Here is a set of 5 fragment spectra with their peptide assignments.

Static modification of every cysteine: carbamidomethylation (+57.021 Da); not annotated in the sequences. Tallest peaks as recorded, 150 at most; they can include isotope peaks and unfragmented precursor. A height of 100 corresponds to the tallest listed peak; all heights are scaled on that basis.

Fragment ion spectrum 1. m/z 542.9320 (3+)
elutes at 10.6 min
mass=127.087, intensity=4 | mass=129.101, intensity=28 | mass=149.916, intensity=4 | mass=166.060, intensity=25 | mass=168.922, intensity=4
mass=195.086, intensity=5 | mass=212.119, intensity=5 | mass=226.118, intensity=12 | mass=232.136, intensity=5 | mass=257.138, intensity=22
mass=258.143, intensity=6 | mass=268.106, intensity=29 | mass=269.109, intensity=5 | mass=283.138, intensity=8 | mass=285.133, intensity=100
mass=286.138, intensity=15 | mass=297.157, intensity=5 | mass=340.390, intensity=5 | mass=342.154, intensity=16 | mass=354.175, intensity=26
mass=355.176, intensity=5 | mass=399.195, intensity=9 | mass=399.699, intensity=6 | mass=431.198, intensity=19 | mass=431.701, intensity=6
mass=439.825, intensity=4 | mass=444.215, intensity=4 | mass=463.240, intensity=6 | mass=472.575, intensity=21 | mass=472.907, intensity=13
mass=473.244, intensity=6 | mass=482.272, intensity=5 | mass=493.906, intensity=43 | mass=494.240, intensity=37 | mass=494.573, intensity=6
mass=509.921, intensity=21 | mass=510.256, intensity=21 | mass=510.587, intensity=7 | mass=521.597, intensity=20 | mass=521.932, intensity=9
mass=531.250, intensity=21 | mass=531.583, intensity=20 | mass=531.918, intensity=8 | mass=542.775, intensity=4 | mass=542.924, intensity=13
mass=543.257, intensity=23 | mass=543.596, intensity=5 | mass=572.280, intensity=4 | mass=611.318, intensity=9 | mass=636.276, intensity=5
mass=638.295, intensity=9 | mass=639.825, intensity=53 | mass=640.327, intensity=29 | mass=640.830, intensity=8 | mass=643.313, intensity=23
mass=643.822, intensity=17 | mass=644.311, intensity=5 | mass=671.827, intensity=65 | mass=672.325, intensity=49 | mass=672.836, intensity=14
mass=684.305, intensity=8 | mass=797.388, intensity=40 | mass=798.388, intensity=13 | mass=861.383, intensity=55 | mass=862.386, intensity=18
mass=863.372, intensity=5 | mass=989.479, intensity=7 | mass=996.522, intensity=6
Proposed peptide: FHGPQAKPQQEM(+15.99)GR
Conf.: strong
PTMs: oxidation on M12 | Molecular formula: C69H107N23O21S | Matched intensity: 68% | Order not shown by the fragments: P4-A6, P8-Q9, Q10-M12, G13-R14
Annotation:
b2 285.133
y12^2+ 671.827
y7 861.383
y12-64^2+ 639.825
y12^2+ M+1 672.325
y13^3+ 493.906
y7-64 797.388
y13^3+ M+1 494.240
y12-64^2+ M+1 640.327
int. PQQ 354.175
y11^2+ 643.313
a2 257.138
p-64^3+ 521.597
y7^2+ 431.198
y7 M+1 862.386
b3 342.154
b2 M+1 286.138
y7-64 M+1 798.388
int. PQ 226.118
p-64^3+ M+1 521.932
y11-64^2+ 611.318
y7-64^2+ 399.195
b6 638.295
int. GPQ 283.138
y12-64^2+ M+2 640.830
y8 989.479
y9-64 996.522
y13^3+ M+2 494.573
y7-64^2+ M+1 399.699
a2 M+1 258.143
y7^2+ M+1 431.701
int. HG 195.086
y5 636.276
int. PQQ M+1 355.176
int. KPQQ 482.272
y2 232.136
y4-64 444.215
y5-64 572.280

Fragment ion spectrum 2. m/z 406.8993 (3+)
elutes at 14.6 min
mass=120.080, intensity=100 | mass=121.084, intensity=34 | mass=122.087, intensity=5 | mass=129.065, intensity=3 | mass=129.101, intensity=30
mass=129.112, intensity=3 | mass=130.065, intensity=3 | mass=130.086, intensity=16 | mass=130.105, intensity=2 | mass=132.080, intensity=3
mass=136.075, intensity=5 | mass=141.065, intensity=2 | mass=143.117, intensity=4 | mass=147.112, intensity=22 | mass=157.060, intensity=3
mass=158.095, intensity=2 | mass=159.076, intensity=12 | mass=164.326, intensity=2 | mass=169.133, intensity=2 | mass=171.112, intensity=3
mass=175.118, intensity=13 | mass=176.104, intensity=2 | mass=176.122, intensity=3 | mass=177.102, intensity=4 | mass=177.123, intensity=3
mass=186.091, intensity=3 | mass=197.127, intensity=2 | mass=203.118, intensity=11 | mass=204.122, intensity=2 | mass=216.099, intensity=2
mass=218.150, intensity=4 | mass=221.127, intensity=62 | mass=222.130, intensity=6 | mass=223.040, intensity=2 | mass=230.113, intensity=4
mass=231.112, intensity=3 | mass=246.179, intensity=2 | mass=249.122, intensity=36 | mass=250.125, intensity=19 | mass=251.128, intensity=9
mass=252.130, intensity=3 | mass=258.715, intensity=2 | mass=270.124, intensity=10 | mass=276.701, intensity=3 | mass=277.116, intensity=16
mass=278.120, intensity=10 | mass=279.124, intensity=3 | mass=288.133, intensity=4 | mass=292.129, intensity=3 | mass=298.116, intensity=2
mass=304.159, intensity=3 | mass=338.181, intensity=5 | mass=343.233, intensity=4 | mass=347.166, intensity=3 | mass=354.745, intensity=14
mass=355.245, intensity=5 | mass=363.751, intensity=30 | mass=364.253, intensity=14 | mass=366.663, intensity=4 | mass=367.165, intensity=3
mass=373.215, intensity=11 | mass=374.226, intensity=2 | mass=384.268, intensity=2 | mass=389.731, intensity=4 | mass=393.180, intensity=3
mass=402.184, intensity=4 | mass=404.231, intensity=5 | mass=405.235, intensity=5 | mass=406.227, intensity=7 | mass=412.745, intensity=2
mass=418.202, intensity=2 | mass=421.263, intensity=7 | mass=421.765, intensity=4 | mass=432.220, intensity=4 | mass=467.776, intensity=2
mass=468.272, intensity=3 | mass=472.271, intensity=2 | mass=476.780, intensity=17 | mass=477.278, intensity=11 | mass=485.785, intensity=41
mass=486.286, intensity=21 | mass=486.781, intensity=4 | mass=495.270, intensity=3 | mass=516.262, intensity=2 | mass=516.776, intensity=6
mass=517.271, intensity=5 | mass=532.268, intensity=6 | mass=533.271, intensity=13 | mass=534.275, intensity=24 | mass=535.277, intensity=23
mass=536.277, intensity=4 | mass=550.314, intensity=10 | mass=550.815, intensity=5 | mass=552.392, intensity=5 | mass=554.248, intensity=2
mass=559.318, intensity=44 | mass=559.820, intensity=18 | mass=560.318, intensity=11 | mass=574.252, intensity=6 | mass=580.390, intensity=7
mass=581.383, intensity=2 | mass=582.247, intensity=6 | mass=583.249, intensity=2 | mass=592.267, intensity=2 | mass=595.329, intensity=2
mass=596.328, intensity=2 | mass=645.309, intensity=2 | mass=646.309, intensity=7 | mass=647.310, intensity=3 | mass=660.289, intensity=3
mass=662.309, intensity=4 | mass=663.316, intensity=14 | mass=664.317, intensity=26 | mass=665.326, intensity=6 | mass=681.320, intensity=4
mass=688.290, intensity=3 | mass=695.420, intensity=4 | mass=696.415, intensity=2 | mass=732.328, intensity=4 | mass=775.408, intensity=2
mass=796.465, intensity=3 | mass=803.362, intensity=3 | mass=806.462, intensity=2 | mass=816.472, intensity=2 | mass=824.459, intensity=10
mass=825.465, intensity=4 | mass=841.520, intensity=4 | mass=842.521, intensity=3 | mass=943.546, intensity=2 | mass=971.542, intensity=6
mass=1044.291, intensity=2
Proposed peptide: TFEDVRKPVK
Conf.: very strong
PTMs: none | Molecular formula: C55H91N15O16 | Matched intensity: 52% | Order not shown by the fragments: V5-K7
Annotation:
imm F 120.080
a2 221.127
y9^2+ 559.318
y8^2+ 485.785
b2 249.122
y1-18 129.101
y6^2+ 363.751
y1 147.112
y8^2+ M+1 486.286
y9^2+ M+1 559.820
y8-18^2+ 476.780
int. FE 277.116
y1-17 130.086
y6^2+ M+1 364.253
y9^2+ M+2 560.318
y8-18^2+ M+1 477.278
y9^3+ 373.215
y9-18^2+ 550.314
y7^2+ 421.263
a2 M+1 222.130
b5-18 574.252
y9-18^2+ M+1 550.815
y7^2+ M+1 421.765
y3 343.233
y7 841.520
b2-18 231.112
y7 M+1 842.521
imm R 129.112
y2 246.179
int. VRK 384.268
int. PV 197.127
int. PV-28 169.133

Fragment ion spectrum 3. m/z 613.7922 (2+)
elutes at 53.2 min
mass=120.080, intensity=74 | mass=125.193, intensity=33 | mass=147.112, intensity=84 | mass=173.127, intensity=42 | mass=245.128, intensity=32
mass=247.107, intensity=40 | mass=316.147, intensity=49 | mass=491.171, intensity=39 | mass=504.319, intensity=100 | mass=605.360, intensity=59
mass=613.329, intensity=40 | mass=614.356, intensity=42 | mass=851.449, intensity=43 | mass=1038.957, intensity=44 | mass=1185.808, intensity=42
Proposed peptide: (-17.03)-QYTDMTPFIK
Conf.: very strong
PTMs: cyclisation to pyroglutamate on the N-terminus | Molecular formula: C57H83N11O17S | Matched intensity: 62% | Order not shown by the fragments: Q1-T3, P7-I9
Annotation:
y4 504.319
y1 147.112
imm F 120.080
y5 605.360
y7 851.449
a2 247.107
b4 491.171
int. PF 245.128

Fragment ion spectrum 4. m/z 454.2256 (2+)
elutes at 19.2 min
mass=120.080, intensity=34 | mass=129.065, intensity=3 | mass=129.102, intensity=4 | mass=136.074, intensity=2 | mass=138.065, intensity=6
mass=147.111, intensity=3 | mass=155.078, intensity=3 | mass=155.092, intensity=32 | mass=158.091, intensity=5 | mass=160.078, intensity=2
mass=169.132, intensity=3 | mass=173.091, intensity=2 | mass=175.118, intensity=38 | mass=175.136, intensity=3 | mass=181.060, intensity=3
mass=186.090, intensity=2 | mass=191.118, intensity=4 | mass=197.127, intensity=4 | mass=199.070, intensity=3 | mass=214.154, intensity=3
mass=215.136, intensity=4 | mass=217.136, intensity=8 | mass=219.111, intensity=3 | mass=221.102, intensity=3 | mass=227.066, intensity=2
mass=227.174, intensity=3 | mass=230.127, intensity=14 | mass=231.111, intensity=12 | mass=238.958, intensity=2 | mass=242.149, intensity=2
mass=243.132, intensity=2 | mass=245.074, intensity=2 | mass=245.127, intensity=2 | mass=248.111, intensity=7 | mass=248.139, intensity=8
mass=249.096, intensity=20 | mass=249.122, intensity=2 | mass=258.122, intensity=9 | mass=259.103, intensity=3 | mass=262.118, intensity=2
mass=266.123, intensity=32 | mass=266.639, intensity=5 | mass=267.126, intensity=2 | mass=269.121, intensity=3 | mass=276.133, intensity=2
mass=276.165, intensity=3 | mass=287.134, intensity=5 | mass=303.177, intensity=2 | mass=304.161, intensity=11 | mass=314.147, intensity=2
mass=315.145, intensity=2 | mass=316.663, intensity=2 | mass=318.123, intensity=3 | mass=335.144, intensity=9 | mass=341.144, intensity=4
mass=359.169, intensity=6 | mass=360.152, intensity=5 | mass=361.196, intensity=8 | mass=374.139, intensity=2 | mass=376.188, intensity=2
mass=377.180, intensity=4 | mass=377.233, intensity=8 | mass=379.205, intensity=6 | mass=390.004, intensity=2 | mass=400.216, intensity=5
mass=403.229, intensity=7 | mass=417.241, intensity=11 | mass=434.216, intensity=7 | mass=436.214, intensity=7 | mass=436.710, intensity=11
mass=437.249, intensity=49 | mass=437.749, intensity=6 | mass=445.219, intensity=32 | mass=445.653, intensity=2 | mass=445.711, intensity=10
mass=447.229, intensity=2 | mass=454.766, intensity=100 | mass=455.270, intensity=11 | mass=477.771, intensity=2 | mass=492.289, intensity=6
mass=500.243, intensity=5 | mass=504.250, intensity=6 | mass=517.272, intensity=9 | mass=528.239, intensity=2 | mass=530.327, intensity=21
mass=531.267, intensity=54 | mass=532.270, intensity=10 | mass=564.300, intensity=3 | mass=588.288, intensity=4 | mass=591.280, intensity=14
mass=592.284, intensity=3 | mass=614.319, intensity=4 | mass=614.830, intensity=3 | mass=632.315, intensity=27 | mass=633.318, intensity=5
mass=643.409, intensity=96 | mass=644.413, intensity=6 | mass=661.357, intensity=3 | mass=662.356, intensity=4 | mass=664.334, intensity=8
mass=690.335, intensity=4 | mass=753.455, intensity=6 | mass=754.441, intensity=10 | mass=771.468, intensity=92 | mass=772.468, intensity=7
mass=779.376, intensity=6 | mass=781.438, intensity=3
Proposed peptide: QFTPVCR
Conf.: very strong
PTMs: only the fixed ones | Molecular formula: C39H62N12O11S | Matched intensity: 26% | Order not shown by the fragments: none
Annotation:
y4 531.267
y1 175.118
imm F 120.080
p-18^2+ 445.219
y5 632.315
y4 M+1 532.270
p-17^2+ 445.711
b2-18 258.122
y2 335.144
a2 248.139
y3 434.216
y6 779.376
b3-18 359.169
b3-17 360.152
y5 M+1 633.318
y1-17 158.091
b3 377.180
b2-17 259.103
y2-17 318.123
b2 276.133
y5^2+ 316.663

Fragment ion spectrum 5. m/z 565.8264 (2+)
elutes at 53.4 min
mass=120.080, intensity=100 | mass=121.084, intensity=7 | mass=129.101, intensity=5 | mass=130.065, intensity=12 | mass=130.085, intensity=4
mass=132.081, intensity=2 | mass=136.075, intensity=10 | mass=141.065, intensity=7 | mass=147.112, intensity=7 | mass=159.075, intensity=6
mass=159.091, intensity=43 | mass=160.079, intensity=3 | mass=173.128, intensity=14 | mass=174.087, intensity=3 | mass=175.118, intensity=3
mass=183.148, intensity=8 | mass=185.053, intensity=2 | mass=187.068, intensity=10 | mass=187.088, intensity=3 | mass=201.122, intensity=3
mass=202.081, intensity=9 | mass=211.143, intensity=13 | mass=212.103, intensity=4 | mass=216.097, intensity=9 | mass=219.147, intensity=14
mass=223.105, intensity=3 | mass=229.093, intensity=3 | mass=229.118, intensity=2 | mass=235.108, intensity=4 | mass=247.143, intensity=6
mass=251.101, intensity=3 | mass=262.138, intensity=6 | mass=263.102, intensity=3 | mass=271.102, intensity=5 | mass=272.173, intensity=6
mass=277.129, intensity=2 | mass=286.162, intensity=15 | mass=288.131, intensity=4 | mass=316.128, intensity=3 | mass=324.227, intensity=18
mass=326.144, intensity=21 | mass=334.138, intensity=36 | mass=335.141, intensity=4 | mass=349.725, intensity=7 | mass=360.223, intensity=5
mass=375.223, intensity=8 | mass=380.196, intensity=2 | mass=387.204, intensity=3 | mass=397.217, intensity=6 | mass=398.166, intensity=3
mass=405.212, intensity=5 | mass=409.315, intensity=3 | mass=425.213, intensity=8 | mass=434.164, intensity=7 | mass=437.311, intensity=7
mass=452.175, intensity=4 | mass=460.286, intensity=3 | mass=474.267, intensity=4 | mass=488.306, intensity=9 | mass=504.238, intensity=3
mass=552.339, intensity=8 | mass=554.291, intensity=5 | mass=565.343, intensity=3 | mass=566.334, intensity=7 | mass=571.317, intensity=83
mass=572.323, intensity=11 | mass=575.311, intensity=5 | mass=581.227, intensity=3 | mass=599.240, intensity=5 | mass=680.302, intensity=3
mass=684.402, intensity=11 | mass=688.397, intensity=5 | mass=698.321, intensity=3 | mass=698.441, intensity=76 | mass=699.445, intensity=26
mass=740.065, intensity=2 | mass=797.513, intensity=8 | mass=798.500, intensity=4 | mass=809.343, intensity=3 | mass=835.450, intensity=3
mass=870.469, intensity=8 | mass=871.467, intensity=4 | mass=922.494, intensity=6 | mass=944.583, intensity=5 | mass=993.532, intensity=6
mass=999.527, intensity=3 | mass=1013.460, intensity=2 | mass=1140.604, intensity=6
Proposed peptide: ADFVPLLIDK
Conf.: very strong
PTMs: none | Molecular formula: C54H87N11O15 | Matched intensity: 43% | Order not shown by the fragments: A1-D2, P5-L6
Annotation:
imm F 120.080
y6 698.441
b3 334.138
y6 M+1 699.445
int. PLL 324.227
b2 187.068
y4 488.306
int. PLLID 552.339
y7 797.513
y3 375.223
y1 147.112
imm F M+1 121.084
y6^2+ 349.725
int. PLLI 437.311
a2 159.075
y2 262.138
y8 944.583
y1-18 129.101
b3 M+1 335.141
y1-17 130.085
b3-18 316.128

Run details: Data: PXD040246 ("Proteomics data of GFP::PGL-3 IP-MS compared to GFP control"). In terms of species, the sample is from Caenorhabditis elegans. Recorded for this sample: material: embryos; treatment: heat stress (26 °C); extract: GFP-Trap immunoprecipitation. Peptides were produced with trypsin as the protease. Instrument: Orbitrap Exploris 480 (fragmentation by HCD).